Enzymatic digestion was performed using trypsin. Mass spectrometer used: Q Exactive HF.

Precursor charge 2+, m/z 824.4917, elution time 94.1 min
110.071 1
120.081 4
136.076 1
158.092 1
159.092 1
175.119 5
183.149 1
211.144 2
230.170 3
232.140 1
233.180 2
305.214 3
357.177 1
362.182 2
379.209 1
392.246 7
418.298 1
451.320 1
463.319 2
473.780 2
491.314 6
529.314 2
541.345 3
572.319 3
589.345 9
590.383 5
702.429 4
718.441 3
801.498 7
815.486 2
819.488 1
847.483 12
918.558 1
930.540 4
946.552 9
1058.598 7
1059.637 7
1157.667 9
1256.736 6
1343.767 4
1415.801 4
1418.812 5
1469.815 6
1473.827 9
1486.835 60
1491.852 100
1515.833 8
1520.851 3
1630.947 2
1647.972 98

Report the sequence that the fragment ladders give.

For precursor m/z 824.4917 and charge 2+: neutral mass 1646.969 Da.

y ions, from the C-terminus, starting at water plus a proton (19.018):
y1 175.119: +156.101 = R
y2 232.140: +57.021 = G
y3 379.209: +147.069 = F
y5 589.345: +210.136 = a gap that could be L/I + P
y6 702.429: +113.084 = L/I
y7 801.498: +99.069 = V
y8 930.540: +129.042 = E
y9 1058.598: +128.058 = Q
y10 1157.667: +99.069 = V
y11 1256.736: +99.069 = V
Step from the last y ion to MH+: 391.24 = S with the terminal +304.21

Start at 1.007 (a proton) and follow the b series from the N-terminus:
b1 392.246: +391.239 = S with the terminal +304.21
b2 491.314: +99.068 = V
b3 590.383: +99.069 = V
b4 718.441: +128.058 = Q
b5 847.483: +129.042 = E
b6 946.552: +99.069 = V
b7 1059.637: +113.085 = L/I

Together the steps give (tmtpro)-SVVQEVL{210.136}FGR, with each open stretch written as its mass. Read L as L or I.

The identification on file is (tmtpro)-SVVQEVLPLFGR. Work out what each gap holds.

210.136 Da is PL, whose residues add up to 210.137.
Total: 1646.968 Da calculated, 1646.969 Da from the precursor.

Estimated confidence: near certain, 99%
Fragment annotation: {"imm(F)": 120.08, "y1-NH3": 158.09, "y1": 175.12, "y2": 232.14, "tag ion": 305.21, "internal VQE": 357.18, "y3-NH3": 362.18, "y3": 379.21, "b1": 392.25, "a2": 463.32, "b2": 491.31, "y5-NH3": 572.32, "y5": 589.35, "b3": 590.38, "y6": 702.43, "b4": 718.44, "y7": 801.50, "prec-H2O²⁺": 815.49, "a5": 819.49, "b5": 847.48, "a6": 918.56, "y8": 930.54, "b6": 946.55, "y9": 1058.60, "b7": 1059.64, "y10": 1157.67, "y11": 1256.74, "prec": 1647.97}